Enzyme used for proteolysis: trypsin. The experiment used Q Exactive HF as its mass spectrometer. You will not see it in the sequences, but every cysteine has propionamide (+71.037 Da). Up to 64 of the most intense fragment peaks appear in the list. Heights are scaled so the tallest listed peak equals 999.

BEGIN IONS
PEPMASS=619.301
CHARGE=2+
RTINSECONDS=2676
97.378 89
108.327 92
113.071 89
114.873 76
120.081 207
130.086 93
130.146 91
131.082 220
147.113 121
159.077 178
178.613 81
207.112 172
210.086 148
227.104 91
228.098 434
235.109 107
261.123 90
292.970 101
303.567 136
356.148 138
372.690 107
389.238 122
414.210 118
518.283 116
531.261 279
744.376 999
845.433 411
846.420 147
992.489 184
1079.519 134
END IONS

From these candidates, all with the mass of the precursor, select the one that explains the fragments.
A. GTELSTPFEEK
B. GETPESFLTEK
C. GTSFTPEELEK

C.

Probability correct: 0.99
Peak annotations: immonium F = 120.08, y1-NH3 = 130.09, a2 = 131.08, y1 = 147.11, b2 = 159.08, internal-SF-CO = 207.11, internal-PE = 227.10, b3-H2O = 228.10, internal-SF = 235.11, y6(2+) = 372.69, y3 = 389.24, y7-H2O(2+) = 414.21, y4 = 518.28, y9-H2O(2+) = 531.26, y6 = 744.38, y7 = 845.43, y8 = 992.49, y9 = 1079.52